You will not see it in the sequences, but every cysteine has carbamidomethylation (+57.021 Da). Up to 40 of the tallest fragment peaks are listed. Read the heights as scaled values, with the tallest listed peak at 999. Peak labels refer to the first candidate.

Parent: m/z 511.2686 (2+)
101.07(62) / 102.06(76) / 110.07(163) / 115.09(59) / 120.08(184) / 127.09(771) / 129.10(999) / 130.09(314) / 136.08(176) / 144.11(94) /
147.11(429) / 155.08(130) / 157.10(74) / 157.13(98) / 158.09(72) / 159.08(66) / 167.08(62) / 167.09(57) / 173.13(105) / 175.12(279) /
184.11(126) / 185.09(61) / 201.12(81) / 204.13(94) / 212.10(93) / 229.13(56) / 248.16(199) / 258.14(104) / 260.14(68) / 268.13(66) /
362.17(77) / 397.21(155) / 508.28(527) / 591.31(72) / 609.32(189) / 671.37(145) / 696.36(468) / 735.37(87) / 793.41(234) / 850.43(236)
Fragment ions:
147.11	y1
248.16	y2
508.28	y4
609.32	y5
696.36	y6
793.41	y7
397.21	y7++
850.43	y8
229.13	b2
129.10	y1-H2O
130.09	y1-NH3
591.31	y5-H2O
212.10	b2-NH3
144.11	a1
127.09	internal-GP-CO
155.08	internal-GP
157.10	internal-PS-CO
167.08	internal-PS-H2O
185.09	internal-PS
362.17	internal-TPY
136.08	imm. Y
Top hit: [Carbamyl]-KGPSTPYTK [almost certain]
PTMs: carbamylation on the N-terminus
Explained intensity: 73%
Bond coverage: 7 of 8
Taxon: Homo sapiens
Neutral mass: 1020.523 Da
Order taken from the database: P6-Y7

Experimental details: The sample derives from Homo sapiens. Sample conditions: clinical group: histologically normal; time: adult; material: CD4+ T cells; extract: SDS-PAGE gel protein fractionation; method: gel fractionation, LTQ Orbitrap Velos; fraction: 38. Digestion enzyme: trypsin. The technique used to fragment the peptides was HCD.